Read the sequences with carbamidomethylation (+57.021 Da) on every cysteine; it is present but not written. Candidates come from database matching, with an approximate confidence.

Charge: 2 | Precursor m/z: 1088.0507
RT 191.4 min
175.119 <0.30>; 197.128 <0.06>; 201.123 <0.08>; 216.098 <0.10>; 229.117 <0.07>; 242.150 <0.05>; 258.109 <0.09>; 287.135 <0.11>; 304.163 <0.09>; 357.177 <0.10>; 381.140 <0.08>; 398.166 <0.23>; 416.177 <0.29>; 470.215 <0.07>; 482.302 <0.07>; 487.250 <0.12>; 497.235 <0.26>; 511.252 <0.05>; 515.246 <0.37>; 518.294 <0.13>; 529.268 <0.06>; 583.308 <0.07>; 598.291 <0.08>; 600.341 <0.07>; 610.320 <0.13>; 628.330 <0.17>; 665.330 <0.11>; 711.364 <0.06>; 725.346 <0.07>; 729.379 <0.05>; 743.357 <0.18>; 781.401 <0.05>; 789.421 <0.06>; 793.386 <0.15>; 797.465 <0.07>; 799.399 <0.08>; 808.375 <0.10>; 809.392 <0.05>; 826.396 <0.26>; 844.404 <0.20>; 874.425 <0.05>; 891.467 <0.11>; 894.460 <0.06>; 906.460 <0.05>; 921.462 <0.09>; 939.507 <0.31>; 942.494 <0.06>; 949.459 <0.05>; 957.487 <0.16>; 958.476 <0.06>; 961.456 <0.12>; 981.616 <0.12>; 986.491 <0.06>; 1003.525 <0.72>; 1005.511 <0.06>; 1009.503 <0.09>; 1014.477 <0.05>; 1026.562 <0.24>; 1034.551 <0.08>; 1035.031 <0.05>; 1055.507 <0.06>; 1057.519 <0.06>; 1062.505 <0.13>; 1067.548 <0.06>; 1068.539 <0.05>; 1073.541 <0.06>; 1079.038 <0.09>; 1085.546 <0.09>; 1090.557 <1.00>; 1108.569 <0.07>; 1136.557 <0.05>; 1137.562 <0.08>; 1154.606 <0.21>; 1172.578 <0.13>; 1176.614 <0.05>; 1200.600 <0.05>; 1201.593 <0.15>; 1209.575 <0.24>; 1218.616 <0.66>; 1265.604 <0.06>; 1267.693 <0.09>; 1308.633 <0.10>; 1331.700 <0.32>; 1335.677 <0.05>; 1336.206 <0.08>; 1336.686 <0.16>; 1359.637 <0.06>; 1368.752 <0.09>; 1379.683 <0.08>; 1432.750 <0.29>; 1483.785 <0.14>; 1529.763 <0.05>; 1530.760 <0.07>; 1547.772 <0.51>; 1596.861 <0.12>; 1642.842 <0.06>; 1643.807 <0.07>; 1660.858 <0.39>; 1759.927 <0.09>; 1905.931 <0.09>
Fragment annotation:
175.119 y1
304.163 y2
518.294 y4
665.330 y5
793.386 y6
1003.525 y8
1090.557 y9
1218.616 y10
1331.700 y11
1432.750 y12
1547.772 y13
1660.858 y14
1759.927 y15
216.098 b3
287.135 b4
416.177 b5
515.246 b6
628.330 b7
743.357 b8
844.404 b9
957.487 b10
1085.546 b11
1172.578 b12
986.491 y8-NH3
1026.562 y9-CH4SO
1200.600 y10-H2O
1201.593 y10-NH3
1267.693 y11-CH4SO
1368.752 y12-CH4SO
1483.785 y13-CH4SO
1529.763 y13-H2O
1530.760 y13-NH3
1596.861 y14-CH4SO
1642.842 y14-H2O
398.166 b5-H2O
497.235 b6-H2O
610.320 b7-H2O
725.346 b8-H2O
826.396 b9-H2O
487.250 a6
1079.038 parent-H2O^2+
201.123 internal EV-CO
229.117 internal EV
242.150 internal LQ
258.109 internal GAE
357.177 internal GAEV
Possible peptides:
  SAGAEVLDTLQSPIQM[+15.9949]TLER 99%
Calculated mass: 2174.0889 Da | Intensity explained: 68% | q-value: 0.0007 | Residues the ladder does not order: S1-G3, P13-I14, T17-L18

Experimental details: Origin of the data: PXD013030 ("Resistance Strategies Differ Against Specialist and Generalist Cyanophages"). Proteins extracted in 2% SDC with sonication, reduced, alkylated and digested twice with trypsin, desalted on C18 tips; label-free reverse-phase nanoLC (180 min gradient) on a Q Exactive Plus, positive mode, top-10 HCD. Experimental condition: organism: Synechococcus; treatment: cyanophage infection. The protein sample was treated with trypsin for digestion. These are HCD spectra.